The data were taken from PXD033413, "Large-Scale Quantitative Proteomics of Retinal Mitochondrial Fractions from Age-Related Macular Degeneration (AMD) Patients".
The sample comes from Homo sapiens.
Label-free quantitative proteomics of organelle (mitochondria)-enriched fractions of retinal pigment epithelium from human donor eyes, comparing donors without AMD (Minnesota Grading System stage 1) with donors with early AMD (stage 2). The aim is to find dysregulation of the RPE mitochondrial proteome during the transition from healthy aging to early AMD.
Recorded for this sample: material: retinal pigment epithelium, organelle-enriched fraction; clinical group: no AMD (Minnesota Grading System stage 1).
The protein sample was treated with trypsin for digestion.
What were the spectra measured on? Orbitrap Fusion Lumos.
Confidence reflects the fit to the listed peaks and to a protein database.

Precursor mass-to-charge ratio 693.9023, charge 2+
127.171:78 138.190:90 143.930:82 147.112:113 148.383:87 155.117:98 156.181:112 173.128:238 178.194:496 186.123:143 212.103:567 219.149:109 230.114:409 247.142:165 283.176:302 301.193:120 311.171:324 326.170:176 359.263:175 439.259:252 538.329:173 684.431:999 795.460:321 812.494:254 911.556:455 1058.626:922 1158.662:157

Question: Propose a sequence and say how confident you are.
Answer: GATVFVQPLDLVK (0.99)

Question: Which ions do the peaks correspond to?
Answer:
y1	147.112
y3	359.263
y6	684.431
y7	812.494
y8	911.556
y9	1058.626
b3	230.114
y7-NH3	795.460
b3-H2O	212.103
b4-H2O	311.171
VF-CO internal	219.149
VF internal	247.142
PLD internal	326.170

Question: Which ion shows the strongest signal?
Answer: That peak, m/z 684.431, is y6: the last 6 residues (PLDLVK), charge 1+.

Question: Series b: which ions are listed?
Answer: b3.

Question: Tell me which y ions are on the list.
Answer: y1, y3, y6, y7, y8 and y9.